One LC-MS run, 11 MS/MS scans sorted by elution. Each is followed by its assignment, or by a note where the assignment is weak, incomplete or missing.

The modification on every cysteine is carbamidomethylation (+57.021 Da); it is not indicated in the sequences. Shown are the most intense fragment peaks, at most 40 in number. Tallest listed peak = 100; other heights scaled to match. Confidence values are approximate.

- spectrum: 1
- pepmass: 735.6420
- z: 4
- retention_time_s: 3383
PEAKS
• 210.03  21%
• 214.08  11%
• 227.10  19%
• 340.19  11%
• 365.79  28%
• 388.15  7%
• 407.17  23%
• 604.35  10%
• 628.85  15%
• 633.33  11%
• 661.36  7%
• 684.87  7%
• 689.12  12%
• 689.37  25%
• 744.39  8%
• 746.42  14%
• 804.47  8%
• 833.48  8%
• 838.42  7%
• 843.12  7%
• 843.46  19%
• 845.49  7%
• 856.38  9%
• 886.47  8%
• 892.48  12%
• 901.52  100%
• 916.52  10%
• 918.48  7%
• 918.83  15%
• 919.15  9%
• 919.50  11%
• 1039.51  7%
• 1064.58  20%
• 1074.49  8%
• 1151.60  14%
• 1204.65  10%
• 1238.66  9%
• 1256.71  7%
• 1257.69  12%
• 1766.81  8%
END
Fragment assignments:
m/z 340.19: int(PEL)
m/z 628.85: y11^2
m/z 633.33: y5
m/z 684.87: y12-17^2
m/z 746.42: y6
m/z 843.12: y23^3
m/z 843.46: y23^3 isotope
m/z 845.49: y7
m/z 892.48: y16^2
m/z 916.52: y8
m/z 918.48: y25^3
m/z 1039.51: b10-18
m/z 1204.65: b23^2
m/z 1256.71: y11
Best hit: SVPELCGSVKVGIVEEPDKAVLTQAWK
Certainty: 0.90
Modifications: only the fixed ones
Observed mass: 2938.539 Da

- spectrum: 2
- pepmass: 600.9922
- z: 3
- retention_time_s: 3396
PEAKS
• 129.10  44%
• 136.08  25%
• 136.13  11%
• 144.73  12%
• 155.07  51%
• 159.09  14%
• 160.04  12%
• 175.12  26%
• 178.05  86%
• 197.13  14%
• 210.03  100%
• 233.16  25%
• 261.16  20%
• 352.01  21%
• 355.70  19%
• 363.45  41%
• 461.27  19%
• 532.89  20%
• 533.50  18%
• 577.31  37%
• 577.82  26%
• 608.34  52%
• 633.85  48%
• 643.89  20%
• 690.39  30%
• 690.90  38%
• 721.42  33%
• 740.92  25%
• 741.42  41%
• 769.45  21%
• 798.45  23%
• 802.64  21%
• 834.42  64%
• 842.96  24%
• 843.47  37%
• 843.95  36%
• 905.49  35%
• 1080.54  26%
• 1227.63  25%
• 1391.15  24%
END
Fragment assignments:
m/z 129.10: y1-18
m/z 233.16: a2
m/z 261.16: b2
m/z 461.27: y4
m/z 608.34: y5
m/z 721.42: y6
m/z 834.42: b7
m/z 1080.54: b9
Best hit: FIRSDSQVFLFLNSK
Certainty: 0.90
Modifications: none
Observed mass: 1799.955 Da

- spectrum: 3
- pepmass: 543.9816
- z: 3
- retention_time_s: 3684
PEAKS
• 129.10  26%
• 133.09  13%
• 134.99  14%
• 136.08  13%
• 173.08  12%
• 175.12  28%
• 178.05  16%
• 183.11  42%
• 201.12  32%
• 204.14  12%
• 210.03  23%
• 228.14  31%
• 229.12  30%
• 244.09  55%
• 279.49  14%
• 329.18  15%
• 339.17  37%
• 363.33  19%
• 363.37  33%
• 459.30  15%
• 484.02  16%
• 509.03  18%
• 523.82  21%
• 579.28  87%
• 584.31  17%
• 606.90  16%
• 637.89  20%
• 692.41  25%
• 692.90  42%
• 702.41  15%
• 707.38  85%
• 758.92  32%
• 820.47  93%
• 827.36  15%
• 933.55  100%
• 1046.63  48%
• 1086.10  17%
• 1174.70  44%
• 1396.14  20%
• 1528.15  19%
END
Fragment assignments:
m/z 175.12: y1
m/z 201.12: a2
m/z 228.14: int(QV)
m/z 229.12: b2
m/z 244.09: int(DQ)
m/z 329.18: a3
m/z 339.17: b3-18
m/z 523.82: y9^2
m/z 579.28: y5
m/z 584.31: b5
m/z 692.41: y12-18^2
m/z 692.90: y12-17^2
m/z 707.38: y6
m/z 758.92: y13^2
m/z 820.47: y7
m/z 933.55: y8
m/z 1046.63: y9
m/z 1174.70: y10
Best hit: LDQVQLLLKGFAER
Certainty: 0.99
Modifications: none
Observed mass: 1628.923 Da

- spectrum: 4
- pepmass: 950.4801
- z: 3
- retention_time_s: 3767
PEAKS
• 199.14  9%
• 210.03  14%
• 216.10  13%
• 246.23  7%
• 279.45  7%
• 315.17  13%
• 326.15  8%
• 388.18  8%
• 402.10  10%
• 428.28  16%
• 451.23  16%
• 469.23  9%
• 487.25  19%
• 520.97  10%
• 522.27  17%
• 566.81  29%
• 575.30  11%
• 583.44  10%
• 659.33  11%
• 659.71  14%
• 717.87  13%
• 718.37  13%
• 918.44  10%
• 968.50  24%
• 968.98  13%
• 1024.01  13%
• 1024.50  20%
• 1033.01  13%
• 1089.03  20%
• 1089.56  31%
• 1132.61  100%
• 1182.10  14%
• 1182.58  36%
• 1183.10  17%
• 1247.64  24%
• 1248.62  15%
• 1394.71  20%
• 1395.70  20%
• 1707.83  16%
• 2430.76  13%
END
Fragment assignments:
m/z 216.10: int(TN)
m/z 315.17: int(TNV)
m/z 388.18: b4
m/z 451.23: y3
m/z 469.23: b5-18
m/z 487.25: b5
m/z 522.27: y4
m/z 566.81: y10^2
m/z 968.50: y17^2
m/z 1024.01: y18-17^2
m/z 1024.50: y18-17^2 isotope
m/z 1089.03: y19^2
m/z 1132.61: y10
m/z 1182.10: y20^2
m/z 1182.58: b11-17
m/z 1247.64: y11
m/z 1394.71: y12
m/z 1707.83: y15
Best hit: ATTNVWLQVEGQQFDPNASKLAFER
Certainty: 0.90
Modifications: none
Observed mass: 2848.418 Da

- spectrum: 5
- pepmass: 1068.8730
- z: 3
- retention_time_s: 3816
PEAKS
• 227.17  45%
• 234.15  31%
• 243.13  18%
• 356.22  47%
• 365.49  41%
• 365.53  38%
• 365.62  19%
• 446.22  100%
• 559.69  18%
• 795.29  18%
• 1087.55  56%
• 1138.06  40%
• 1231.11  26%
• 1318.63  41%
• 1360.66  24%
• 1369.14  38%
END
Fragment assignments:
m/z 227.17: b2
m/z 234.15: y2
m/z 243.13: int(IE)
m/z 356.22: b3
m/z 446.22: y4
m/z 1087.55: y19^2
m/z 1138.06: y20^2
m/z 1231.11: y21^2
Best hit: LIELTSSWTPEVSSFRVGKISYYDPDSK
Certainty: 0.90
Modifications: none
Observed mass: 3203.597 Da

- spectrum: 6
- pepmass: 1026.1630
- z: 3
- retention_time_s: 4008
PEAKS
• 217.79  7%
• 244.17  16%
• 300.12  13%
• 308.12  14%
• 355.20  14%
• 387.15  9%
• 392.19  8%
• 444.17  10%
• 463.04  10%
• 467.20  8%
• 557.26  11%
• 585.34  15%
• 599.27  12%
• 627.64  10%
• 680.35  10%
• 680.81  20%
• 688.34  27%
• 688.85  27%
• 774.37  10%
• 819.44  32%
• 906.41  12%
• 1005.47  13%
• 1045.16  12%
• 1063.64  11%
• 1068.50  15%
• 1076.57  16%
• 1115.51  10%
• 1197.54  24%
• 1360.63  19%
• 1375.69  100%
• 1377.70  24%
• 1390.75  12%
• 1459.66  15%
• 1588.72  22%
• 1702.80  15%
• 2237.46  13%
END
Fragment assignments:
m/z 244.17: y2
m/z 300.12: int(PSD)
m/z 308.12: b3
m/z 355.20: y3-17
m/z 387.15: int(PSDS)
m/z 444.17: int(PSDSG)
m/z 557.26: int(PSDSGI)
m/z 585.34: y5
m/z 599.27: b10^2
m/z 680.81: b11^2
m/z 688.34: y13^2
m/z 819.44: y7
m/z 1068.50: b9
m/z 1076.57: y10
m/z 1197.54: b10
m/z 1375.69: y13
m/z 1588.72: b13
Best hit: SGYFNEKLEEYVEIPSDSGISFNVQPK
Certainty: 0.90
Modifications: none
Observed mass: 3075.467 Da

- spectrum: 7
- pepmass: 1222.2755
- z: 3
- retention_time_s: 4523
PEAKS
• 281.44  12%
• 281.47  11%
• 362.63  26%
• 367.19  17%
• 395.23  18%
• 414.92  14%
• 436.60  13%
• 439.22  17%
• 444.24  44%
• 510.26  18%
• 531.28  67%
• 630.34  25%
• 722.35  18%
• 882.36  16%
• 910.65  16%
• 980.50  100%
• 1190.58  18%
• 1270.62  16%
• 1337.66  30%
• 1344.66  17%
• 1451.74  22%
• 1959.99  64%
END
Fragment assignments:
m/z 367.19: int(APPT)
m/z 395.23: int(PPTV)
m/z 439.22: b4-17
m/z 444.24: y4
m/z 510.26: int(PPTVD)
m/z 531.28: y5
m/z 630.34: y6
m/z 980.50: y19^2
m/z 1190.58: y12
m/z 1337.66: y13
m/z 1344.66: y27^2
m/z 1959.99: y19
Best hit: QVDLFSASEPSVTVSSAPPTVDLFASSESVVSPEAK
Certainty: 0.60
Observed mass: 3663.805 Da

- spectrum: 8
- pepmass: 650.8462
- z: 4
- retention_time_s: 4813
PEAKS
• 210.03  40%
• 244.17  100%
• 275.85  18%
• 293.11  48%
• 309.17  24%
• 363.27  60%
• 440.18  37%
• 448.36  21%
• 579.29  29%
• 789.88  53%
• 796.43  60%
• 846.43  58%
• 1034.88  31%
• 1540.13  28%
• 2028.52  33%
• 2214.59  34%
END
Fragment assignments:
m/z 244.17: y2
m/z 293.11: int(YE)
m/z 440.18: int(YEF)
m/z 579.29: b6
m/z 789.88: b14^2
m/z 796.43: y6
m/z 846.43: b15^2
Best hit: GLDGHVMEHLKVFDIIYEFIPK
Certainty: 0.60
Observed mass: 2599.356 Da

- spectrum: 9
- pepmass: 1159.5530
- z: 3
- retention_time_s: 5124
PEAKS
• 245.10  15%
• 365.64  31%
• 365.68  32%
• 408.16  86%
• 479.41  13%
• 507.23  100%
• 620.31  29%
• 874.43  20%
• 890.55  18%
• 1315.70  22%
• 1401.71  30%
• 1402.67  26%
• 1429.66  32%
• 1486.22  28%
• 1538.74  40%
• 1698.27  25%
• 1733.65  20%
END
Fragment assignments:
m/z 245.10: b2
m/z 408.16: b3
m/z 507.23: b4
m/z 620.31: b5
m/z 874.43: y8
m/z 1401.71: y13
m/z 1538.74: y14
Best hit: [+42.0106]-AMYVIYESSSGYGLFEVHGLDEIGQNTEAVR
Certainty: 0.60
Observed mass: 3475.637 Da

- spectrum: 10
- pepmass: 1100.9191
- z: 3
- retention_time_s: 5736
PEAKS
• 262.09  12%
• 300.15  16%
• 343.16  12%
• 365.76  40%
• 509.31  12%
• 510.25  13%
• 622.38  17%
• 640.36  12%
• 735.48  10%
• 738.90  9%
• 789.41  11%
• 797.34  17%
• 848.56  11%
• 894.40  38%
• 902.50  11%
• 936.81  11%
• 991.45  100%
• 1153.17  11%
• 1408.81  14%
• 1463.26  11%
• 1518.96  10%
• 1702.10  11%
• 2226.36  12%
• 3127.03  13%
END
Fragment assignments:
m/z 262.09: int(TC)
m/z 300.15: b3
m/z 343.16: int(DLN)
m/z 509.31: int(PVALQ)
m/z 510.25: b5-17
m/z 640.36: b6
m/z 797.34: y7
m/z 894.40: y8
m/z 902.50: b8
m/z 991.45: y9
Best hit: ALDLNLYVPVALQLLLTCGKNPPPGYTCSI
Certainty: 0.60
Observed mass: 3299.735 Da

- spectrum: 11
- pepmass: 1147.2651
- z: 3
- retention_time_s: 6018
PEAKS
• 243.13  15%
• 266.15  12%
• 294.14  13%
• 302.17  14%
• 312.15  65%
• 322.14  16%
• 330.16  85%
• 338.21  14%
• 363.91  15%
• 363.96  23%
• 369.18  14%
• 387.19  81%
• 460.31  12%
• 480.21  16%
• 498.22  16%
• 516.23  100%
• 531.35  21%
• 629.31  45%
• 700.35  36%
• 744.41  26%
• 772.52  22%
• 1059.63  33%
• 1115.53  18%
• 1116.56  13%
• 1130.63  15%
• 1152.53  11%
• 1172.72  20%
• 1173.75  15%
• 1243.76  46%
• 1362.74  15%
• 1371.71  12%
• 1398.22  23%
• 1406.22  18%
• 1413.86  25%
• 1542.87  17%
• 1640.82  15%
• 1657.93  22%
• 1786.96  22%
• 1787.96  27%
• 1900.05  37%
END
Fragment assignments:
m/z 243.13: int(EL)
m/z 302.17: a3
m/z 312.15: b3-18
m/z 322.14: int(SYA)
m/z 330.16: b3
m/z 369.18: b4-18
m/z 387.19: b4
m/z 460.31: y4
m/z 498.22: b5-18
m/z 516.23: b5
m/z 531.35: y5
m/z 629.31: b6
m/z 700.35: b7
m/z 772.52: y7
m/z 1059.63: y10
m/z 1172.72: y11
m/z 1243.76: y12
m/z 1406.22: y26^2
m/z 1413.86: y14
m/z 1657.93: y16
m/z 1786.96: y17
m/z 1787.96: y17 isotope
m/z 1900.05: y18
Best hit: [+42.0106]-STVGELACSYAVM[+15.9949]ILEDEGIAITADKIATLVK
Certainty: 0.90
Modifications: acetylation on the N-terminus and oxidation on M13
Observed mass: 3438.773 Da

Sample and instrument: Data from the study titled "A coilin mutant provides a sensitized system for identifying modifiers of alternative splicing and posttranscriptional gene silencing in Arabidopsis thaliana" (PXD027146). Species of origin: Arabidopsis thaliana. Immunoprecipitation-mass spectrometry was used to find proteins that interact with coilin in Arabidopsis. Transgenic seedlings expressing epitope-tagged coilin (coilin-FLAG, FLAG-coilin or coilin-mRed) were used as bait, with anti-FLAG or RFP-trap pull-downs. The sample: strain: Col-0; material: seedlings; time: 2 weeks old. Protein cleavage by trypsin. The instrument was Q Exactive, and the fragmentation method was HCD.